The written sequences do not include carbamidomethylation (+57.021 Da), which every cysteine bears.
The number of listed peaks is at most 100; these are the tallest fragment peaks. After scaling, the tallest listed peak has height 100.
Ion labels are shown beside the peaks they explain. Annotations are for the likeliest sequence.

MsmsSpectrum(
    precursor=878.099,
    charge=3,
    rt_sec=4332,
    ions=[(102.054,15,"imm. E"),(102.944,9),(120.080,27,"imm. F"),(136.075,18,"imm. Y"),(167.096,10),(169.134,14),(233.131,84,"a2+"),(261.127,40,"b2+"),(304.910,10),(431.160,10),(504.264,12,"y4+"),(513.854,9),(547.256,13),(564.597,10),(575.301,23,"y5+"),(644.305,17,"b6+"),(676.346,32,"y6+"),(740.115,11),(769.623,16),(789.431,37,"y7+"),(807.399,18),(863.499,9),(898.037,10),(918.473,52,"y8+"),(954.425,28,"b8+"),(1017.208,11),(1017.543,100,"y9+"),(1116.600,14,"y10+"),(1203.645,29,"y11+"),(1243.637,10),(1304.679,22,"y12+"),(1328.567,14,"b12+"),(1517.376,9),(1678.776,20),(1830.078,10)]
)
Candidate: M(+15.99)IPASQYFSTGETSVVELTAEEVK
Probability: 0.99
Alternative assignments: nothing close
Elemental formula: C115H182N26O42S | Calculated monoisotopic mass: 2631.2626 Da | Source protein: Mitochondrial 10-formyltetrahydrofolate dehydrogenase (ALDH1L2, Q3SY69) | Taxon: Homo sapiens | Precursor neutral mass: 2631.275 Da | Residues whose order the peaks leave open: M1-I2, P3-Q6, Y7-F8, S9-E12, E21-K24

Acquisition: The sample analysed here came from Homo sapiens. Enzyme: trypsin. Frag. method: HCD.